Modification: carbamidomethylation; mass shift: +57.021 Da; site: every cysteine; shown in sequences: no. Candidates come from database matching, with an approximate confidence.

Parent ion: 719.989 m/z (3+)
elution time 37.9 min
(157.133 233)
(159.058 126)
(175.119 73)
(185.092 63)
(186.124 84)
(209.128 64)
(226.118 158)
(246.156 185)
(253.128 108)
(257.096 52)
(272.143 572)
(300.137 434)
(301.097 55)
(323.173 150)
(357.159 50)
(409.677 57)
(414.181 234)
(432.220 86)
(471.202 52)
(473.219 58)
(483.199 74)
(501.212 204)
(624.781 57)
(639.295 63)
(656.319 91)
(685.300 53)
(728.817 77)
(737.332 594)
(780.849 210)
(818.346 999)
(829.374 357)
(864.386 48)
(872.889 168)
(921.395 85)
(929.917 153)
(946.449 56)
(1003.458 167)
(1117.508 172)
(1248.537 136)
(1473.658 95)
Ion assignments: 175.119 = y1, 246.156 = y2, 432.220 = y4, 818.346 = y7, 409.677 = y7^2, 946.449 = y8, 1003.458 = y9, 1117.508 = y10, 1248.537 = y11, 624.781 = y11^2, 1473.658 = y13, 737.332 = y13^2, 780.849 = y14^2, 829.374 = y15^2, 872.889 = y16^2, 929.917 = y17^2, 300.137 = b2, 414.181 = b3, 501.212 = b4, 685.300 = b6, 728.817 = y13-17^2, 864.386 = y16-17^2, 921.395 = y17-17^2, 483.199 = b4-18, 272.143 = a2, 473.219 = a4, 185.092 = int(SP), 186.124 = int(GK), 226.118 = int(PQ), 357.159 = int(PQM), 471.202 = int(PQMN), 656.319 = int(PQMNGK)
Proposed sequence: (+26.02)-LCNSPSPQMNGKPCEGEAR 90%
Modifications: an acetaldehyde adduct on the N-terminus | Calculated monoisotopic mass: 2156.9401 Da | Backbone bonds with an ion: 13 of 18 | From protein: Thrombospondin-1 (Thbs1, P35441) | Location: 461-479 | Precursor neutral mass: 2156.945 Da | Residues the ladder does not order: L1-C2, P7-Q8, P13-E15, G16-E17

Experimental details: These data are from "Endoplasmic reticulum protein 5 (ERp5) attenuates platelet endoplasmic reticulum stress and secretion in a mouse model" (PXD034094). The biological material was derived from Mus musculus. The sample: genotype: wild type; material: platelet releasate; treatment: thrombin 0.5 U/ml; time: 5 min; sex: male. Digestion: trypsin. Tandem mass spectra were obtained on Q Exactive HF by means of HCD fragmentation.